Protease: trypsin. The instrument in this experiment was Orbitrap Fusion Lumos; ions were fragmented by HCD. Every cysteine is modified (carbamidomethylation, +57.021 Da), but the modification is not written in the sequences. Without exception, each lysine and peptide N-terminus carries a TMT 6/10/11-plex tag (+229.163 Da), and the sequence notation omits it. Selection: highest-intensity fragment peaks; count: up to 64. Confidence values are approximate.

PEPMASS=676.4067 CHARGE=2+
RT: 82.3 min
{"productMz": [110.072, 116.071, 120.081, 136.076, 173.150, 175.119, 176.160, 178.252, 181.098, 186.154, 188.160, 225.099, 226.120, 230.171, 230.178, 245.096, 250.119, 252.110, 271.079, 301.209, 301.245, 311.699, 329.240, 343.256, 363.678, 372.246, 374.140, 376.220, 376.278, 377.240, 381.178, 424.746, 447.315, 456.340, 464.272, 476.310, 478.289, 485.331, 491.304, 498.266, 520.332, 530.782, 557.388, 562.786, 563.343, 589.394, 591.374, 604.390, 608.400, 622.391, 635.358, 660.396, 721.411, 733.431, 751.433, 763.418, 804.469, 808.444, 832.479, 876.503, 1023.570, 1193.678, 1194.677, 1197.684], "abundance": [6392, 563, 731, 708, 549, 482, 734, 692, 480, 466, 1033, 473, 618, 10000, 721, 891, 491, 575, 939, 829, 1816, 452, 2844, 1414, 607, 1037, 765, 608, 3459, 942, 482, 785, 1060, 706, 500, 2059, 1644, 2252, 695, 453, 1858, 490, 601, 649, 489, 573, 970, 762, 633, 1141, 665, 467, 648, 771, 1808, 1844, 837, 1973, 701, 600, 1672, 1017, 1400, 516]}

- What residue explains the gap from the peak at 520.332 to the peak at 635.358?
  That is a gap of 115.026, so it matches aspartate (D) (residue mass 115.027).

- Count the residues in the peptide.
  Its length is 9 residues.

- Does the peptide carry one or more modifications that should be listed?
  No, there is none to report.

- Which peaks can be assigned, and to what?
  y1 +K at 376.278, y3 +SG at 520.332, y4 +D at 635.358, y6 +GA at 763.418, y7 +I at 876.503, y8 +F at 1023.570, b1 +V at 329.240, b2 +F at 476.310, b3 +I at 589.394, b6 +GAD at 832.479, a1 at 301.245, imm F at 120.081, whole tag at 230.171

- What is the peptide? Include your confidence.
  VFIGADSGK (99%)

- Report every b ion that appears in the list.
  b1, b2, b3 and b6.

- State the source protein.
  Prokaryotic membrane lipoprotein lipid attachment site profile (Dhaf_2543, B8FUF6), residues 291 to 299.

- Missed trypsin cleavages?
  None.

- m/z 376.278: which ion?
  Identity of m/z 376.278: y1 - the last residue (K), charge 1+.